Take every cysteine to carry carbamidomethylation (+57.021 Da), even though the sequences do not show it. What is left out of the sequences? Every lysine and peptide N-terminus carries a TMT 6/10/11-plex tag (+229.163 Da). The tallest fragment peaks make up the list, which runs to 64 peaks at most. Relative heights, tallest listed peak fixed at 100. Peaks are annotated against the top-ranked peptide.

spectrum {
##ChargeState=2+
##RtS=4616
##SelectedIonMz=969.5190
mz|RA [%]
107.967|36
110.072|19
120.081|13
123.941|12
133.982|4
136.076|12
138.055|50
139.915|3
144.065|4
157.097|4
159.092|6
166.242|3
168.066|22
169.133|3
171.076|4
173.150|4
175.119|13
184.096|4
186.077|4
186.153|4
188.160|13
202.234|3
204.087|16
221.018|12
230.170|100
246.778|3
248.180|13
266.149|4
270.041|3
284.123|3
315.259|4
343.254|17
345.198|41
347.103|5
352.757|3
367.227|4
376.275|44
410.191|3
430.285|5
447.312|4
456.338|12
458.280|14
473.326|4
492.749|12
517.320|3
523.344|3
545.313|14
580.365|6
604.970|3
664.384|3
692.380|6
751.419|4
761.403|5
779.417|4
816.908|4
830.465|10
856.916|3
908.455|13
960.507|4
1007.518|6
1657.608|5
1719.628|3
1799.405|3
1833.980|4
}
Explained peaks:
376.275 y1 +K
523.344 y2 +F
580.365 y3 +G
830.465 y5 +SY
345.198 b1 +D
458.280 b2 +L
545.313 b3 +S
692.380 b4 +F
779.417 b5 +S
908.455 b6 +E
1007.518 b7 +V
761.403 b5-H2O
430.285 a2
517.320 a3
664.384 a4
751.419 a5
960.507 p-H2O²⁺
120.081 imm F
136.076 imm Y
230.170 tag ion
Best candidate: DLSFSEVTSYGFK, secure, 99%
Molecular formula: C84[13C]8H138N16[15N]2O27 | Calculated mass: 1937.0188 Da | Precursor error: +2.4 ppm | Intensity explained: 46% | Cleavages seen: 11 of 12 | Source protein: Collagen alpha-1(XII) chain (COL12A1, Q99715) | Residues whose order the peaks leave open: S9-Y10

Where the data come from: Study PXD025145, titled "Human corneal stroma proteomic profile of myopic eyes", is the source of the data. The origin of the sample is Homo sapiens. Recorded for this sample: run type: fraction series; material: corneal stroma tissue (surgical lenticule); clinical group: myopia; tmt channels: low myopia (3 pools) and high myopia (3 pools); fraction: fraction 11. Proteolysis: trypsin. Spectra from Q Exactive, fragmentation method HCD.